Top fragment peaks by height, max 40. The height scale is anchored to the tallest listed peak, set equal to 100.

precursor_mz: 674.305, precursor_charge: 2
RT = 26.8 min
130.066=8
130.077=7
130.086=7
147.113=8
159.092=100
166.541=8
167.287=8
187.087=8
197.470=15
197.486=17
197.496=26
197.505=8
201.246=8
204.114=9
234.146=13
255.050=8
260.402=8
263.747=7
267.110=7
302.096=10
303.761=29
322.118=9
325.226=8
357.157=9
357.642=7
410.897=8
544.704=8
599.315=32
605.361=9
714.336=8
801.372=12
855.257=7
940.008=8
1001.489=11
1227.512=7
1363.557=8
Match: WC[+57.0215]TVSN[+0.9840]HEVSK (99%)
Modified residues: carbamidomethylation on C2 and deamidation on N6; Elemental formula: C57H86N16O20S; Monoisotopic mass: 1346.5925 Da; Intensity explained: 42%; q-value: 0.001; Observed mass: 1346.595 Da
Interpreted peaks: 147.113 y1+ +K, 234.146 y2+ +S, 599.315 y5+ +HEV, 714.336 y6+ +N[+0.9840], 801.372 y7+ +S, 1001.489 y9+ +TV, 130.086 y1-NH3+, 267.110 internal HE, 159.092 imm(W)

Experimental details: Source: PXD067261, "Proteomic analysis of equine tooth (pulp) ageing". The sample was obtained from Equus caballus. The sample: material: dental pulp of cheek tooth; extract: guanidine hydrochloride extract. The proteins were cleaved with trypsin. Mass spectrometer: Q Exactive HF.